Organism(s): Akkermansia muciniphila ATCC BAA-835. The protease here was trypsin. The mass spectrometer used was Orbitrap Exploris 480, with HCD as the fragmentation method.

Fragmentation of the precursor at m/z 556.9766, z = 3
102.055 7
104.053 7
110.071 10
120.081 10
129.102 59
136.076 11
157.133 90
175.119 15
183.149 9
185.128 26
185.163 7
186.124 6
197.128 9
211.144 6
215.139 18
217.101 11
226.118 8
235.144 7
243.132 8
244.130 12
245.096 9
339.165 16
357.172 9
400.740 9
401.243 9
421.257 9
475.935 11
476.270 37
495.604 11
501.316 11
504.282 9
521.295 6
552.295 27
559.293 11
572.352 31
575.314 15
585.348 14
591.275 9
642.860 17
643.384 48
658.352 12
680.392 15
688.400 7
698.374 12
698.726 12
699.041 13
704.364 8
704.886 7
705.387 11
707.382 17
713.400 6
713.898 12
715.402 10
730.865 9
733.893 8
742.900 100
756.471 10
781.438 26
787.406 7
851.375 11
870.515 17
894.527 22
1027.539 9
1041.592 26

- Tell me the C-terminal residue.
  R = arginine.

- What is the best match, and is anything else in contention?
  AIAEDKFLTKMVFR
Posterior probability: 99%

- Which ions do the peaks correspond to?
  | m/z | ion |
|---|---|
| 175.119 | y1 |
| 421.257 | y3 |
| 552.295 | y4 |
| 680.392 | y5 |
| 781.438 | y6 |
| 894.527 | y7 |
| 1041.592 | y8 |
| 521.295 | y8++ |
| 585.348 | y9++ |
| 642.860 | y10++ |
| 707.382 | y11++ |
| 742.900 | y12++ |
| 495.604 | y12+++ |
| 185.128 | b2 |
| 698.374 | y11-H2O++ |
| 733.893 | y12-H2O++ |
| 157.133 | a2 |
| 197.128 | int. LT-H2O |
| 215.139 | int. LT |
| 244.130 | int. DK |
| 504.282 | int. DKFL |
| 102.055 | E immonium |
| 104.053 | M immonium |
| 120.081 | F immonium |